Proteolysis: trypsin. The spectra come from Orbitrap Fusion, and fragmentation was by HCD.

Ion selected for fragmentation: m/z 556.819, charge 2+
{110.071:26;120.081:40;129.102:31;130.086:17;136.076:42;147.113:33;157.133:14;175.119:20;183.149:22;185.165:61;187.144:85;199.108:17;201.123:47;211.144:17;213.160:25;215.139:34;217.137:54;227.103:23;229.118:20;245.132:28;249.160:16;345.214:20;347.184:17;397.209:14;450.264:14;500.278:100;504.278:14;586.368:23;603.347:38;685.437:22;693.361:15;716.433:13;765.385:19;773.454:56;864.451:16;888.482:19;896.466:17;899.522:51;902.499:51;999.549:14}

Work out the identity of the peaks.
y1 (175.119), y4 (504.278), y5 (603.347), y6 (716.433), y7 (773.454), y8 (902.499), y9 (999.549), y9 2+ (500.278), b2 (211.144), b4 (397.209), a2 (183.149)

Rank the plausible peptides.
LPEGIVETVR
How sure: very high
Lower-ranked matches: -

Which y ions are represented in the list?
y1, y4, y5, y6, y7, y8 and y9.

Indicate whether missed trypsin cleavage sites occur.
No.

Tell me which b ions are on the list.
b2 and b4.

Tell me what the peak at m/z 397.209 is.
m/z 397.209 is b4: the first 4 residues (LPEG), charge 1+.